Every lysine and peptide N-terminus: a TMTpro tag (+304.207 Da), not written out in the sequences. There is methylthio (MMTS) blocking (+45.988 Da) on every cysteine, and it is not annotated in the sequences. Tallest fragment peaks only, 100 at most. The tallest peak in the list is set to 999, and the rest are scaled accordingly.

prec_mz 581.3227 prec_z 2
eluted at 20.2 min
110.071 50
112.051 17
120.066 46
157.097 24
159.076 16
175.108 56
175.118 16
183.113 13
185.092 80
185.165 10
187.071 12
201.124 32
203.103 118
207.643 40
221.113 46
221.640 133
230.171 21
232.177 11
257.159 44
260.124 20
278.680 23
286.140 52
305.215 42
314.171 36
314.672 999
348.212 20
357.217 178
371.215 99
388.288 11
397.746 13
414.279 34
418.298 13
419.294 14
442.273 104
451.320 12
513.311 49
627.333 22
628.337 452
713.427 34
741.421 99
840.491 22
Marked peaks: y1 = 120.066, y2 = 221.113, b1 = 442.273, b2 = 513.311, b3 = 628.337, b4 = 741.421, b4²⁺ = 371.215, b5 = 840.491, y2-H2O = 203.103, a1 = 414.279, a4 = 713.427, imm(H) = 110.071, tag ion = 305.215
Call: HADIVTTT
Est. probability: 0.99
Modifications: only the fixed ones
Elemental formula: C44[13C]7H85N11[15N]2O17
Theoretical neutral mass: 1160.6362 Da
Error: -4.6 ppm
Protein: Serine hydroxymethyltransferase, mitochondrial (SHMT2, P34897)
Position in protein: 270-277
Species: Homo sapiens
Residues the ladder does not order: none

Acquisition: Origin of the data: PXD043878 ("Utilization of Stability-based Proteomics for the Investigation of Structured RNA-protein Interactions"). Sampled organism(s): Homo sapiens. Sample details: strain: LNCaP; material: nuclear lysate. The proteins had been digested by trypsin. The peptide ions were fragmented by HCD; the mass spectrometer was Orbitrap Exploris 480.